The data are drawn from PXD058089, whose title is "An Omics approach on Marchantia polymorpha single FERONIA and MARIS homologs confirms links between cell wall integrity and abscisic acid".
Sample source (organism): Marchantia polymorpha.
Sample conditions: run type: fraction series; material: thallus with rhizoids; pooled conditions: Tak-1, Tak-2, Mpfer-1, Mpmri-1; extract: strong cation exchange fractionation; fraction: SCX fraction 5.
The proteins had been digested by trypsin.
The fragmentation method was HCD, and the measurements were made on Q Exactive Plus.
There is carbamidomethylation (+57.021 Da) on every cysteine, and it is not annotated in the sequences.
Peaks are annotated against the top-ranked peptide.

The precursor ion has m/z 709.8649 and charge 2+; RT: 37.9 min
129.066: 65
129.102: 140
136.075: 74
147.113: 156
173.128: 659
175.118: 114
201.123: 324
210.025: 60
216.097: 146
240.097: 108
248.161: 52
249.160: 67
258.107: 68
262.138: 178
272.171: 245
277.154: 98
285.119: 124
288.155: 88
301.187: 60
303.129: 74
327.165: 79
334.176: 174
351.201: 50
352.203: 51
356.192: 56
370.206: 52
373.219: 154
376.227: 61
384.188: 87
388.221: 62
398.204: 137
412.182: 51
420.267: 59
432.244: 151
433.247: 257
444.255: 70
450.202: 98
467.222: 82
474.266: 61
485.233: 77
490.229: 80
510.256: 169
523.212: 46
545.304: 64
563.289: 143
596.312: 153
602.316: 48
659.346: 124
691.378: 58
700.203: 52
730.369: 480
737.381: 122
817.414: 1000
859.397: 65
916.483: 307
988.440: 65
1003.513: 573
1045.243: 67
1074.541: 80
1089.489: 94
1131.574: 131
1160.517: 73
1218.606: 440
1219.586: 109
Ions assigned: 175.118 (y(1)+), 272.171 (y(2)+), 373.219 (y(3)+), 444.255 (y(4)+), 545.304 (y(5)+), 659.346 (y(6)+), 817.414 (y(8)+), 916.483 (y(9)+), 1003.513 (y(10)+), 1131.574 (y(12)+), 1218.606 (y(13)+), 201.123 (b(2)+), 288.155 (b(3)+), 602.316 (b(7)+), 356.192 (y(3)-NH3+), 327.165 (b(4)-H2O+), 398.204 (b(5)-H2O+), 485.233 (b(6)-H2O+), 173.128 (a(2)+), 129.066 (int(GA)), 216.097 (int(NT)), 303.129 (int(SGAS))
Peptide call: SISGASVSANTATPR - 0.99
Theoretical neutral mass: 1417.7161 Da
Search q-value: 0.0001
Precursor neutral mass: 1417.715 Da
Order not shown by the fragments: S1-I2, G4-A5, S8-A9